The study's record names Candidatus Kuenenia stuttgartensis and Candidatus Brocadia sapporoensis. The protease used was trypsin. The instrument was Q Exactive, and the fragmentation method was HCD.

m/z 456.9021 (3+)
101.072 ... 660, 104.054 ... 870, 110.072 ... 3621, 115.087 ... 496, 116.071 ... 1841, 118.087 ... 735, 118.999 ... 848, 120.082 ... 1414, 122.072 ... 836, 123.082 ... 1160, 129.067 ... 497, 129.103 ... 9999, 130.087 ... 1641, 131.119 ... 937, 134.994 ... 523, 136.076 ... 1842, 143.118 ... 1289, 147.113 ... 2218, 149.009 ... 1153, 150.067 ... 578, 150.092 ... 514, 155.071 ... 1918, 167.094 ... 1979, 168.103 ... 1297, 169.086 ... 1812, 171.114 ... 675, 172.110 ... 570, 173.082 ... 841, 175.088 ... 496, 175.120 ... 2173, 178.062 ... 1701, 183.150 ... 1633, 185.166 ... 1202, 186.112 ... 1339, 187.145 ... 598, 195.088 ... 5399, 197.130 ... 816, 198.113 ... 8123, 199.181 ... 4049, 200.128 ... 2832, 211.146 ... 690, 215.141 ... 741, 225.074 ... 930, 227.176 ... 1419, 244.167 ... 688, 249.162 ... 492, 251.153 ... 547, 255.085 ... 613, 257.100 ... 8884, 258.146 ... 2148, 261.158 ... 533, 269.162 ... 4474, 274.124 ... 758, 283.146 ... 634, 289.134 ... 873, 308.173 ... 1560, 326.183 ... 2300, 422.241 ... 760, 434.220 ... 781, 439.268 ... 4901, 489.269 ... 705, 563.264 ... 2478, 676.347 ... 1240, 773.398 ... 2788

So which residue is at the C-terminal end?
Arginine [R].

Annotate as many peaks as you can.
- 101.072: imm Q
- 104.054: imm M
- 110.072: imm H
- 167.094: a_2
- 175.120: y_1
- 195.088: b_2
- 308.173: b_3
- 434.220: y_3
- 563.264: y_4
- 676.347: y_5
- 773.398: y_6

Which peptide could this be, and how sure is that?
GHLC(+57.02)KPIEMQR, very strong, 99%

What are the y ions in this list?
y1, y3, y4, y5 and y6.

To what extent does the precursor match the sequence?
By calculation the m/z is 456.9007, which means an error of +3.1 ppm.

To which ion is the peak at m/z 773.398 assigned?
m/z 773.398, ion y_6, the last 6 residues (PIEMQR), charge 1+.